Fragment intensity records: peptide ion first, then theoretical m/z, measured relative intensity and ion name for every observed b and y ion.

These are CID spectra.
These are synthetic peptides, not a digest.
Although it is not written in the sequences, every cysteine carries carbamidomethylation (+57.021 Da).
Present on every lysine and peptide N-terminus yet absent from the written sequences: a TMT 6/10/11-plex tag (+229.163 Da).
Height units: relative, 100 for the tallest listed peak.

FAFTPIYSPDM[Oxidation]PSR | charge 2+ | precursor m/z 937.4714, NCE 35
[
(377.239, 2) b1
(448.276, 3) b2
(506.239, 5) y4
(595.344, 5) b3
(696.392, 9) b4
(805.351, 1) y7
(906.529, 100) b6
(1069.592, 2) b7
(1156.624, 2) b8
(1178.551, 6) y10
(1279.599, 2) y11
(1368.704, 11) b10
(1426.667, 2) y12
(1497.704, 2) y13
]

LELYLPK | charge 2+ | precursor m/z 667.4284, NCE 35
[
(343.254, 12) b1
(376.276, 12) y1
(472.297, 41) b2
(473.328, 100) y2
(585.381, 30) b3
(586.413, 24) y3
(748.444, 48) b4
(749.476, 32) y4
(861.528, 65) b5
(862.560, 33) y5
(958.581, 1) b6
(991.603, 21) y6
]

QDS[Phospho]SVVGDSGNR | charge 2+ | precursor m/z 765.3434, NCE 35
[
(346.183, 3) y3
(358.229, 7) b1
(433.215, 100) y4
(473.256, 42) b2
(548.242, 4) y5
(605.264, 26) y6
(640.254, 1) b3
(704.332, 23) y7
(727.286, 8) b4
(803.401, 6) y8
(826.355, 12) b5
(890.433, 36) y9
(925.423, 26) b6
(982.444, 5) b7
(1057.431, 21) y10
(1097.471, 60) b8
(1172.458, 1) y11
(1184.503, 1) b9
(1355.568, 4) b11
]

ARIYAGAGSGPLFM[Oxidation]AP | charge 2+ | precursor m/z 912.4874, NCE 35
[
(457.308, 1) b2
(481.212, 1) y4
(567.317, 2) b10++
(570.393, 2) b3
(615.843, 3) b11++
(672.385, 13) b12++
(691.348, 3) y6
(733.456, 4) b4
(745.919, 45) b13++
(748.370, 4) y7
(804.493, 7) b5
(819.437, 92) b14++
(835.402, 1) y8
(854.956, 100) b15++
(861.514, 4) b6
(892.423, 2) y9
(932.552, 7) b7
(989.573, 4) b8
(1020.482, 1) y11
(1076.605, 6) b9
(1091.519, 1) y12
(1133.626, 8) b10
(1343.763, 9) b12
(1490.832, 7) b13
]

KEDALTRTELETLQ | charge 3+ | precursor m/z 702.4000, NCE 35
[
(260.160, 6) y2
(294.218, 4) b1++
(358.739, 6) b2++
(361.208, 3) y3
(416.252, 58) b3++
(451.771, 3) b4++
(490.251, 1) y4
(495.267, 2) y8++
(508.313, 7) b5++
(545.791, 2) y9++
(558.837, 3) b6++
(587.428, 10) b1
(602.333, 10) y10++
(603.335, 3) y5
(636.887, 9) b7++
(637.851, 19) y11++
(687.411, 29) b8++
(716.471, 4) b2
(732.377, 1) y6
(751.933, 10) b9++
(759.886, 2) y13++
(808.475, 16) b10++
(831.498, 11) b3
(833.425, 2) y7
(872.996, 57) b11++
(902.535, 12) b4
(923.520, 77) b12++
(980.062, 100) b13++
(989.526, 3) y8
(1015.619, 2) b5
(1090.574, 2) y9
(1274.695, 14) y11
(1389.722, 1) y12
(1518.765, 1) y13
]

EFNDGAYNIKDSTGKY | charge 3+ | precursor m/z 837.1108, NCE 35
[
(359.213, 6) b1
(506.281, 3) b2
(539.339, 3) y2
(596.361, 6) y3
(620.324, 4) b3
(628.866, 6) y7++
(685.408, 5) y8++
(697.408, 7) y4
(735.351, 61) b4
(742.430, 9) y9++
(784.440, 40) y5
(792.373, 6) b5
(805.933, 14) b10++
(823.961, 3) y10++
(859.480, 4) y11++
(863.410, 71) b6
(887.991, 100) y12++
(899.467, 7) y6
(906.962, 4) b12++
(945.504, 2) y13++
(957.486, 2) b13++
(985.997, 2) b14++
(1002.526, 6) y14++
(1026.473, 5) b7
(1076.060, 16) y15++
(1140.516, 20) b8
(1253.600, 2) b9
(1256.725, 5) y7
(1369.809, 1) y8
(1725.885, 1) b11
]

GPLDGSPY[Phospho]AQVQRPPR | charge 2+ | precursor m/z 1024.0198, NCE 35
[
(287.192, 1) b1
(369.224, 4) y3
(384.244, 1) b2
(497.328, 7) b3
(525.326, 4) y4
(612.355, 100) b4
(646.319, 3) y10++
(653.384, 2) y5
(669.377, 8) b5
(689.835, 1) y11++
(718.346, 5) y12++
(752.453, 4) y6
(756.409, 10) b6
(832.401, 5) y14++
(853.462, 3) b7
(880.928, 10) y15++
(888.438, 6) b14++
(936.964, 6) b15++
(951.548, 13) y8
(1096.491, 4) b8
(1167.528, 3) b9
(1194.578, 3) y9
(1291.631, 11) y10
(1295.587, 7) b10
(1378.663, 3) y11
(1394.656, 2) b11
(1435.684, 74) y12
(1522.714, 2) b12
(1550.711, 2) y13
(1678.815, 5) b13
(1872.921, 2) b15
]